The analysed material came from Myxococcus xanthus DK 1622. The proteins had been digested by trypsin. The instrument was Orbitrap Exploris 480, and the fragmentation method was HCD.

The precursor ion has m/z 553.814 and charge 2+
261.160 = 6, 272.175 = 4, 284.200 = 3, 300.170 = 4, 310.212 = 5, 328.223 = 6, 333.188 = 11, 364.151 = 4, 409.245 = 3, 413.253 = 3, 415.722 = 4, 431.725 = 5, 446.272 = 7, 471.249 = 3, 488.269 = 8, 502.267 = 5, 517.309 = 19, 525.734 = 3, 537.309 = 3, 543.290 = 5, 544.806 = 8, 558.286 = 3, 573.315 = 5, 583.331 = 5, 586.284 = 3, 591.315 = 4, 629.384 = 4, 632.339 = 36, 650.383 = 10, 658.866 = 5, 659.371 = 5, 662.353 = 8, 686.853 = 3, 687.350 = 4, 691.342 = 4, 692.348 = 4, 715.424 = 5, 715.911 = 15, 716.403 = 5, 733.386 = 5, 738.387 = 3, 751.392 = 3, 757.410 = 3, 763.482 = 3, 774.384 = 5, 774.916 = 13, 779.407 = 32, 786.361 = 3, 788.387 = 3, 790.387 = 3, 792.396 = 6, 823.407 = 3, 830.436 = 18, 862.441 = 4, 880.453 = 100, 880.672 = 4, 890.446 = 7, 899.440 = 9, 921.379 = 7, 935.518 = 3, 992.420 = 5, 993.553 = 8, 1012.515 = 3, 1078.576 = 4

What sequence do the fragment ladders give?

Precursor m/z 553.814, charge 2+, neutral mass 1105.613 Da.

y-ion series, C-terminus onward, starting at 19.018 (water plus a proton):
y? 333.188: +314.170 = a gap (could be K + W, in either order)
y? 446.272: +113.084 = L/I
y? 517.309: +71.037 = A
y? 632.339: +115.030 = D
y? 779.407: +147.068 = F
y? 880.453: +101.046 = T
What remains between the final y ion and the whole peptide (MH+)? 226.17 = tentatively L/I + L/I

Combined: [226.17]TFDAL[314.170]. These steps give only the mass of each gap. Read L as L or I.

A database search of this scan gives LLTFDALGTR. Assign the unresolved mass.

226.17 = LL (calculated 226.168)
314.170 = GTR (calculated 314.170)
Its calculated mass is 1105.613 Da, and the precursor gives 1105.613.

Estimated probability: 99%
Ions assigned: 310.21 is b3-H2O | 328.22 is b3 | 333.19 is y3 | 364.15 is int TFD | 431.73 is y8-H2O²⁺ | 446.27 is y4 | 488.27 is y9-H2O²⁺ | 517.31 is y5 | 544.81 is p-H2O²⁺ | 632.34 is y6 | 779.41 is y7 | 862.44 is y8-H2O | 880.45 is y8